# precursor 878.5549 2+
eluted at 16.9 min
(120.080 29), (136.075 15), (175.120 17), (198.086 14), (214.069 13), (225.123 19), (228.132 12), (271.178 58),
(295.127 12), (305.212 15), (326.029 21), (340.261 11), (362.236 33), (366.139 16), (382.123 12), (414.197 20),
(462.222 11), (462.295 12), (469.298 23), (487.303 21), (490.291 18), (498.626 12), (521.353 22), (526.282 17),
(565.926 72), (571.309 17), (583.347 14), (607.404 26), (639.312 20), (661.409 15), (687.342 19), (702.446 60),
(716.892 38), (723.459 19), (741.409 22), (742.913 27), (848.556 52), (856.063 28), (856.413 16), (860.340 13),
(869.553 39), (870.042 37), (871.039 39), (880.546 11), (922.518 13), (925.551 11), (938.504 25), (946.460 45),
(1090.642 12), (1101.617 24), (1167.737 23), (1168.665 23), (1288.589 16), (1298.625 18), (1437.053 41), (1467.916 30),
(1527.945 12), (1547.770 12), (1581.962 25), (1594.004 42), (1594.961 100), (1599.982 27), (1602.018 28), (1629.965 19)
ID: [TMTpro]-GQVLILLVEQALR (95%)
Modifications: a TMTpro tag on the N-terminus
Chemical formula: C74[13C]7H143N19[15N]2O21
Monoisotopic mass: 1755.0943 Da
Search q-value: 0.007
From protein: NBAS subunit of NRZ tethering complex (NBAS, A2RRP1)
Protein positions: 1281-1293
Species: Homo sapiens
Measured neutral mass: 1755.095 Da
Fragment annotation: 175.120 [y1] | 487.303 [y4] | 1167.737 [y10] | 362.236 [b1] | 490.291 [b2] | 702.446 [b4] | 1581.962 [b12] | 271.178 [y2-NH3] | 462.295 [a2] | 869.553 [p-H2O^2] | 870.042 [p-NH3^2] | 340.261 [LIL internal] | 305.212 [intact tag]

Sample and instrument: Source species: Homo sapiens. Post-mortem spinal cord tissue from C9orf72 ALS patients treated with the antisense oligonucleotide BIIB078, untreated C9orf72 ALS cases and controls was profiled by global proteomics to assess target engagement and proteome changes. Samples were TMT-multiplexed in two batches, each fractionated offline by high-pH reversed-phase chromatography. Experimental condition: run type: fraction series; material: spinal cord tissue; extract: high-pH reversed-phase peptide fraction; fraction: 43. Digestion enzyme: trypsin. Fragmentation: HCD; instrument: Orbitrap Astral.